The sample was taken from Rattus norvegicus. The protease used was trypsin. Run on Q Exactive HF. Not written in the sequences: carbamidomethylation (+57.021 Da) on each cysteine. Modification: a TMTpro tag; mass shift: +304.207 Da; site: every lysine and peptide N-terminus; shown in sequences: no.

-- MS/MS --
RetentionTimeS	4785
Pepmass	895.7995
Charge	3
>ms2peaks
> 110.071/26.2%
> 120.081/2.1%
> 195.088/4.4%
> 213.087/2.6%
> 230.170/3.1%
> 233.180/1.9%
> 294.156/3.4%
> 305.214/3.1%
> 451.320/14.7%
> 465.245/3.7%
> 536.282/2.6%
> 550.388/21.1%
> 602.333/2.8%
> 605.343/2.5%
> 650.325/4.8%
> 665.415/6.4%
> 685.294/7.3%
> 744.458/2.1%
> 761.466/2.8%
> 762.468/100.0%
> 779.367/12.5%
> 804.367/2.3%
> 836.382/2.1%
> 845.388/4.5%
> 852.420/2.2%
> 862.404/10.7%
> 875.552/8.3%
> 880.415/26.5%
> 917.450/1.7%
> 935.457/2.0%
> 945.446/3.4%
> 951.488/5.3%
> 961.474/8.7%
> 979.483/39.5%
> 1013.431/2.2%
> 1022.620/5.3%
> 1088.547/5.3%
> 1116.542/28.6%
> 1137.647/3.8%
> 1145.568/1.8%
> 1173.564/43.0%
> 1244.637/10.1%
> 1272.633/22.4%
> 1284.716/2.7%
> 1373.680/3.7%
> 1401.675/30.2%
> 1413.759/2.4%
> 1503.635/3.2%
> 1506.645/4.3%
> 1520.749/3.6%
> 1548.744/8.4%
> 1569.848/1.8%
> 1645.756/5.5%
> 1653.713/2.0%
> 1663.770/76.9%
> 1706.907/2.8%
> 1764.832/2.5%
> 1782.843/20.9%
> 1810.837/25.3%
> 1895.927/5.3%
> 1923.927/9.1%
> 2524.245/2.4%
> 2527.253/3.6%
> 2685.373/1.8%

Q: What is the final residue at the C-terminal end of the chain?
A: Lysine (K)

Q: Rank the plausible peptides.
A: CANETVHGVEFDFIPDVK 99%

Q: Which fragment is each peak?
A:
immonium H	110.071
immonium F	120.081
int(HG)	195.088
int(PD)	213.087
int(VHG)	294.156
whole tag	305.214
y1	451.320
b1	465.245
b2	536.282
y2	550.388
b3	650.325
y3	665.415
y4-18	744.458
y4	762.468
b4	779.367
a5	852.420
b5-18	862.404
y5	875.552
b5	880.415
a6	951.488
b6-18	961.474
b6	979.483
y6	1022.620
a7	1088.547
b7	1116.542
y7	1137.647
a8	1145.568
b8	1173.564
a9	1244.637
b9	1272.633
y8	1284.716
a10	1373.680
b10	1401.675
y9	1413.759
a11	1520.749
b11	1548.744
y11	1569.848
b12-18	1645.756
b12	1663.770
y12	1706.907
a13	1782.843
b13	1810.837
a14	1895.927
b14	1923.927
prec	2685.373